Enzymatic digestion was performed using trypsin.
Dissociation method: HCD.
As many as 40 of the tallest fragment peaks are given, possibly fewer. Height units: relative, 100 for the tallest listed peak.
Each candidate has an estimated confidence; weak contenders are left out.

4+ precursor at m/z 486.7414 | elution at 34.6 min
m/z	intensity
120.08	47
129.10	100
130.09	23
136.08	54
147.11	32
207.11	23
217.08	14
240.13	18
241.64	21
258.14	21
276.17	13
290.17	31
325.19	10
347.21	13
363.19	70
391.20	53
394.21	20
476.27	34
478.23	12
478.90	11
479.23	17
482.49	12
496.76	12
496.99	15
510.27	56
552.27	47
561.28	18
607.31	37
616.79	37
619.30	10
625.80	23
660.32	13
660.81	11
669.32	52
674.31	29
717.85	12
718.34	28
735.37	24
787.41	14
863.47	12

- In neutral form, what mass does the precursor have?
  First m/z − 1.00728, then × 4: 1942.936 Da.

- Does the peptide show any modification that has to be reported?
  No reportable modification.

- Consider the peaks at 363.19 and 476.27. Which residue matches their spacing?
  The spacing of 113.08 matches leucine or isoleucine (L/I), whose residue mass is 113.08.

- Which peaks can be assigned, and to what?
  y1 +K at 147.11; y3 +SE at 363.19; y4 +L at 476.27; y6 +QM at 735.37; y7 +K at 863.47; y8^2 +E at 496.76; y9^2 +E at 561.28; y10^2 +E at 625.80; y12^2 +PS at 717.85; y12^3 at 478.90; b2 +FK at 276.17; b3 +A at 347.21; b4 +Y at 510.27; b11^2 at 669.32; y1-H2O at 129.10; y1-NH3 at 130.09; y2-H2O at 258.14; y6-NH3 at 718.34; y9-H2O^2 at 552.27; y10-H2O^2 at 616.79; b11-H2O^2 at 660.32; b11-NH3^2 at 660.81; p-NH3^4 at 482.49; int SE at 217.08; immonium F at 120.08; immonium Y at 136.08; y12^3 iso1 at 479.23

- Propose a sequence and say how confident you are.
  FKAYPSEEEKQMLSEK
Reliability: 0.99
Competing matches: none

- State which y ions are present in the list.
  y1, y3, y4, y6, y7, y8, y9, y10 and y12.

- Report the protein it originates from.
  Homeobox protein TGIF2LX (TGIF2LX, Q8IUE1), residues 74 to 89; it is shared, with other genes numbering 1.

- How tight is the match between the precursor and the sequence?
  We calculate m/z 486.7409, so the error is +1.0 ppm.